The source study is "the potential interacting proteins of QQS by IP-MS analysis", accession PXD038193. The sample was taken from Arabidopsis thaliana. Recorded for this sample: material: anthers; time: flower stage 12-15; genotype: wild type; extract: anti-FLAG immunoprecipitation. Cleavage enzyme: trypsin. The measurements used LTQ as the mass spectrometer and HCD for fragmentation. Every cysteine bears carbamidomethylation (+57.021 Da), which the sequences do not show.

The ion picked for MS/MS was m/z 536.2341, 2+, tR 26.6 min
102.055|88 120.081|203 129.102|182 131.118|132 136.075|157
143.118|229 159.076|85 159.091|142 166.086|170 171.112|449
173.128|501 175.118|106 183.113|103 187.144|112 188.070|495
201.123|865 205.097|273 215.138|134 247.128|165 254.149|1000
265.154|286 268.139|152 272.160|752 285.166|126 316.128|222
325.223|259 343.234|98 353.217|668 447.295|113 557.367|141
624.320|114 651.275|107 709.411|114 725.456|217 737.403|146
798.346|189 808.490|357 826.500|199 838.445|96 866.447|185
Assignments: immonium E 102.055 | immonium F 120.081 | y1 175.118 | y5 651.275 | y6 798.346
Shortlist:
  LCFSEMER (prob. 90%)
Modified residues: only the fixed ones; Elemental formula: C44H70N12O15S2; Calculated mass: 1070.4525 Da; Precursor error: +1.1 ppm; Share of listed intensity explained: 7%; Bonds covered: 3 of 7; Observed mass: 1070.454 Da